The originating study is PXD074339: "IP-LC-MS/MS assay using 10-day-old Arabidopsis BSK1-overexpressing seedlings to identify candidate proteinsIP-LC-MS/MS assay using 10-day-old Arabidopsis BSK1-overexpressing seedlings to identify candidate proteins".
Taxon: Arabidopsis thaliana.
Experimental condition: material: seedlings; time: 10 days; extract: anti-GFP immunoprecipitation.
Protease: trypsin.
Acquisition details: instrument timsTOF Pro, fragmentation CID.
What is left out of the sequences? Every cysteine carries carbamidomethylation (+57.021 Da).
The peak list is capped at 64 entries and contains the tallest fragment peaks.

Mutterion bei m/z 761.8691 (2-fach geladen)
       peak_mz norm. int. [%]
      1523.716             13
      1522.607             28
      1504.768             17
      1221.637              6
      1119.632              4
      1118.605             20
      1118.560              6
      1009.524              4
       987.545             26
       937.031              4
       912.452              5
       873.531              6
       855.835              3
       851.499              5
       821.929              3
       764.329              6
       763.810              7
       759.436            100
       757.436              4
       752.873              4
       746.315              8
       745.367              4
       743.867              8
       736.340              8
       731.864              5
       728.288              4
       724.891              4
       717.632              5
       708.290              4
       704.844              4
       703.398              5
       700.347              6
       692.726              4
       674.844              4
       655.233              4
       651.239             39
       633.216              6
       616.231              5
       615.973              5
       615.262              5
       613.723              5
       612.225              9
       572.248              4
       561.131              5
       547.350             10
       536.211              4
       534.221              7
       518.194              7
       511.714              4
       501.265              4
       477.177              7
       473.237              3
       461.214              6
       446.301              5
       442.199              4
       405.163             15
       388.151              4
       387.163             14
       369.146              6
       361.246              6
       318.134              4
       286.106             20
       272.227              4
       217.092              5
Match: SSETMDIPDSVTIK, confident
Mass error: +0.3 ppm; Share of listed intensity explained: 47%; Bonds covered: 7 of 13; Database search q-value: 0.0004; Observed mass: 1521.724 Da; Stretches of unproven order: E3-T4, P8-D9, S10-V11, T12-K14
Explained peaks: 361.246 is y3, 547.350 is y5, 759.436 is y7, 987.545 is y9, 1118.560 is y10, 674.844 is y12²⁺, 405.163 is b4, 536.211 is b5, 651.239 is b6, 764.329 is b7, 286.106 is b3-H2O, 518.194 is b5-H2O, 633.216 is b6-H2O, 746.315 is b7-H2O, 752.873 is prec-H2O²⁺, 318.134 is internal SET, 461.214 is internal TMDI